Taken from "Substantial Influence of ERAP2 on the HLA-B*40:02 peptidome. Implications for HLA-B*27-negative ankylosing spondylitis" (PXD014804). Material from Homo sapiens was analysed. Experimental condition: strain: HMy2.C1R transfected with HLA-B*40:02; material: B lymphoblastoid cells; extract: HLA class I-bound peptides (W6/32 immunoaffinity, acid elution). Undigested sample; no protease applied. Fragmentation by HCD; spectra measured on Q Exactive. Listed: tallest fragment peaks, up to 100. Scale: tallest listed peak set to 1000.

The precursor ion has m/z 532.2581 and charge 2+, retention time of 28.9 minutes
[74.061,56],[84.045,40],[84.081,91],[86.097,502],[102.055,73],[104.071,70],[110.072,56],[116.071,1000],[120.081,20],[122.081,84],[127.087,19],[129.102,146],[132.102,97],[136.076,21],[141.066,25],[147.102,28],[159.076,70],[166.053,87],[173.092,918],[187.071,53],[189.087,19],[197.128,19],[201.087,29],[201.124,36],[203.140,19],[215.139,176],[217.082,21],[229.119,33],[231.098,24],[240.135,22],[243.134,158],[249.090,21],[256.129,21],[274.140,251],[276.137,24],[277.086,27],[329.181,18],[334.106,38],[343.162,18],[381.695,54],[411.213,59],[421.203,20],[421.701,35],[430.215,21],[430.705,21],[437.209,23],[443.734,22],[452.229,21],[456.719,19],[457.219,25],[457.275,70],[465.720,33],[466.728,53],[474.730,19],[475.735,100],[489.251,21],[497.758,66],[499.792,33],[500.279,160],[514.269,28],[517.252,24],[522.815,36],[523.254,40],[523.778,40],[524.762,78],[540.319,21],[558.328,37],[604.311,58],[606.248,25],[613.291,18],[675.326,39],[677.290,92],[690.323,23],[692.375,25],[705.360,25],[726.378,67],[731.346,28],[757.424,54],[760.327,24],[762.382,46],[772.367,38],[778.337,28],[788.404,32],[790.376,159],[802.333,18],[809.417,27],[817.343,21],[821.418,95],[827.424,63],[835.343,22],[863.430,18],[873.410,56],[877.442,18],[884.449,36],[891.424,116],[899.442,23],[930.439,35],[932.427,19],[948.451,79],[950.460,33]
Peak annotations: 116.07 y1, 173.09 y2, 86.10 imm L/I, 274.14 y3, 215.14 int. IT, 790.38 b8, 891.42 b9, 677.29 b7, 84.08 imm K-NH3, 948.45 b10, 102.06 imm E, 159.08 a2, 726.38 b8-CH4SO, 827.42 b9-CH4SO, 74.06 imm T, 873.41 b9-H2O, 187.07 b2, 762.38 a8, 523.25 precursor-H2O(2+), 84.05 imm E-H2O, 772.37 b8-H2O, 334.11 b3, 884.45 b10-CH4SO, 930.44 b10-H2O, 465.72 b10-H2O(2+), 277.09 int. EM[Oxidation], 606.25 b6, 276.14 int. M[Oxidation]K, 437.21 b9-H2O(2+), 249.09 int. EM[Oxidation]-CO, 256.13 y3-H2O, 474.73 b10(2+), 197.13 int. IT-H2O, 613.29 b7-CH4SO, 877.44 y9, 329.18 int. GSAI, 863.43 a9
Proposed sequence: GEM[Oxidation]KGSAITGP [very strong, 99%]
Modifications: oxidation on M3; Formula: C43H74N12O17S; Calculated mass: 1062.5016 Da; Precursor error: +0.1 ppm; Bonds covered: 7 of 10; Protein's organism: Homo sapiens; Measured neutral mass: 1062.502 Da